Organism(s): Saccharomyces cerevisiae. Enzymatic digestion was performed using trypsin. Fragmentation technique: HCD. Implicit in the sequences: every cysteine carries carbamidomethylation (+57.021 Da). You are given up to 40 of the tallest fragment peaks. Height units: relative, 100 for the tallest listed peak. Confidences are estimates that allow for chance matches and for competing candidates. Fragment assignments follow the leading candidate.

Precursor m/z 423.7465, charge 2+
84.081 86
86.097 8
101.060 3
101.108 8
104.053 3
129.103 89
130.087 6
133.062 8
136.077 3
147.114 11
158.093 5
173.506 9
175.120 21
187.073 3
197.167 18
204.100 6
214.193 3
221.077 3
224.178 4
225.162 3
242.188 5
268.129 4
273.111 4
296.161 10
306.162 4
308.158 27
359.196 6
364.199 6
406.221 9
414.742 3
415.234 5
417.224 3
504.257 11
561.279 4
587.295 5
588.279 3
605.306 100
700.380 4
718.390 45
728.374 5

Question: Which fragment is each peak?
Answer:
m/z 84.081: Imm-K-NH3
m/z 86.097: Imm-L/I
m/z 101.108: a1
m/z 158.093: y1-NH3
m/z 175.120: y1
m/z 214.193: a2
m/z 224.178: b2-H2O
m/z 225.162: b2-NH3
m/z 242.188: b2
m/z 414.742: p-H2O 2+
m/z 415.234: p-NH3 2+
m/z 417.224: y3
m/z 504.257: y4
m/z 587.295: y5-H2O
m/z 588.279: y5-NH3
m/z 605.306: y5
m/z 700.380: y6-H2O
m/z 718.390: y6

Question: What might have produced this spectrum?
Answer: KITSNQR, probability 99%

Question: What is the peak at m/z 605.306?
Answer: m/z 605.306 is labelled y5, which refers to the last 5 residues (TSNQR), charge 1+.

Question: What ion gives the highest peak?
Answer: That peak, m/z 605.306, is y5: the last 5 residues (TSNQR), charge 1+.